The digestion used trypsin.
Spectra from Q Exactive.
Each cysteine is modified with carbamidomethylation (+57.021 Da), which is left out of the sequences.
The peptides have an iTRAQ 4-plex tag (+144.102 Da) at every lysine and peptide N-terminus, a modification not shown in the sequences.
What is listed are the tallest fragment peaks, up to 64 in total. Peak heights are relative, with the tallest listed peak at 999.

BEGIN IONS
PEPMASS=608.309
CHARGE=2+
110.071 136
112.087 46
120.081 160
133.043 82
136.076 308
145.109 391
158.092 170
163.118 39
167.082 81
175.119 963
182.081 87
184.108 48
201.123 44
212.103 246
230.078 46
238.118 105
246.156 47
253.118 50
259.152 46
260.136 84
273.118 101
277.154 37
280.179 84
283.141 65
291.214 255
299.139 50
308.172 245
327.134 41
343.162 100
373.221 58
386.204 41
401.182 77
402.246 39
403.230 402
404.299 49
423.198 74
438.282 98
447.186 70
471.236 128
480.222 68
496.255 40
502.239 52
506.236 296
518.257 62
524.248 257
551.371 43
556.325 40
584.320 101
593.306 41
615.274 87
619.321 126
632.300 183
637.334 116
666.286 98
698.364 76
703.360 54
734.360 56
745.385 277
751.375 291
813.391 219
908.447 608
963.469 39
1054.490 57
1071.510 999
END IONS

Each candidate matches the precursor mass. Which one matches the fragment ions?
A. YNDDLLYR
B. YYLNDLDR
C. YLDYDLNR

YYLNDLDR, labeled B. Looking at matched b and y ions, we get 3 for A, 11 for B and 4 for C.

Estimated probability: 99%
Peaks accounted for: 175.119: y1; 908.447: y7; 403.230: y3; 145.109: cleaved tag; 136.076: immonium Y; 745.385: y6; 308.172: b1; 813.391: b5; 632.300: y5; 158.092: y1-NH3; 471.236: b2; 584.320: b3; 273.118: y2-NH3; 343.162: int. LND; 615.274: y5-NH3; 280.179: a1; 698.364: b4; 518.257: y4; 112.087: immonium R-NH3; 230.078: int. ND; 386.204: y3-NH3; 556.325: a3; 277.154: int. YL